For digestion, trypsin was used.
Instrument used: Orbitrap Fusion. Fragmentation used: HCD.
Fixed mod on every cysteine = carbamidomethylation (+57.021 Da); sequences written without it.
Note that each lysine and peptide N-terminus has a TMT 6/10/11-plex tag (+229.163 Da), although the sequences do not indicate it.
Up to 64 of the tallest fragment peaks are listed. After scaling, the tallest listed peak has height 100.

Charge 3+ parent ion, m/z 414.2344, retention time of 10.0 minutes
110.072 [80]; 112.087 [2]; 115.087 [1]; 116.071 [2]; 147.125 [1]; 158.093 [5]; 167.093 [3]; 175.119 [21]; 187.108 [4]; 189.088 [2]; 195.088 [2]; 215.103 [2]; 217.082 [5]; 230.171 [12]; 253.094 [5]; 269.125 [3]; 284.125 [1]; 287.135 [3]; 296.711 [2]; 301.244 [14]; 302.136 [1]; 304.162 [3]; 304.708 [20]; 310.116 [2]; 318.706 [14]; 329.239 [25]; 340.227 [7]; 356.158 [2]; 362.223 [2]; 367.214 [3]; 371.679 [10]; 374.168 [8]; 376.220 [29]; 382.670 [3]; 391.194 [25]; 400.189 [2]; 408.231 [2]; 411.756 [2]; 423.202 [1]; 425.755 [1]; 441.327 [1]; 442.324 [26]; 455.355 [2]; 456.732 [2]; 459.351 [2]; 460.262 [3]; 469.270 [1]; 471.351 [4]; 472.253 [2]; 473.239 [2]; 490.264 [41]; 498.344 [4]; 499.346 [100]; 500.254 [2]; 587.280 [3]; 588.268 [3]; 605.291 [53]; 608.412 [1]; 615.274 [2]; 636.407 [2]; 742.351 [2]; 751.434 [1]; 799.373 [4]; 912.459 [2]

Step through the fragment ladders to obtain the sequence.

Given a precursor m/z of 414.2344 and a charge of 3+, the neutral mass equals 1239.681 Da.

y ions read from the C-terminal end; the starting point is water plus a proton (19.018):
y1 175.119: +156.101 = R
y2 304.162: +129.043 = E
y3 391.194: +87.032 = S
y4 490.264: +99.070 = V
y5 605.291: +115.027 = D
y6 742.351: +137.060 = H
y7 799.373: +57.022 = G
y8 912.459: +113.086 = L/I
Interval from the last y ion to the full peptide (MH+): 328.23 = V with the terminal +229.16

From the N-terminus, the b series, with one proton (1.007) as its origin:
b1 329.239: +328.232 = V with the terminal +229.16
b2 442.324: +113.085 = L/I
b3 499.346: +57.022 = G
b4 636.407: +137.061 = H
b5 751.434: +115.027 = D

The peptide VLGHDVSER is the match, with a theoretical mass of 1239.677 Da. The masses do not tell L from I, so that choice is not read from the ladders.

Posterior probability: 0.99
Ion assignments: {"110.07": "H immonium", "112.09": "R-NH3 immonium", "158.09": "y1-NH3", "167.09": "int(GH-CO)", "175.12": "y1", "187.11": "int(VS)", "189.09": "int(SE-CO)", "195.09": "int(GH)", "215.10": "int(DV)", "217.08": "int(SE)", "230.17": "tag ion", "253.09": "int(HD)", "284.13": "int(DVS-H2O)", "287.14": "y2-NH3", "301.24": "a1", "302.14": "int(DVS)", "304.16": "y2", "310.12": "int(GHD)", "318.71": "b4^2+", "329.24": "b1", "367.21": "b5-H2O^2+", "371.68": "y6^2+", "374.17": "y3-NH3", "376.22": "b5^2+", "391.19": "y3", "400.19": "y7^2+", "408.23": "precursor-H2O^3+", "423.20": "int(LGHD)", "425.76": "b6^2+", "442.32": "b2", "456.73": "y8^2+", "460.26": "b7-H2O^2+", "469.27": "b7^2+", "471.35": "a3", "472.25": "y4-H2O", "473.24": "y4-NH3", "490.26": "y4", "499.35": "b3", "587.28": "y5-H2O", "588.27": "y5-NH3", "605.29": "y5", "608.41": "a4", "636.41": "b4", "742.35": "y6", "751.43": "b5", "799.37": "y7", "912.46": "y8"}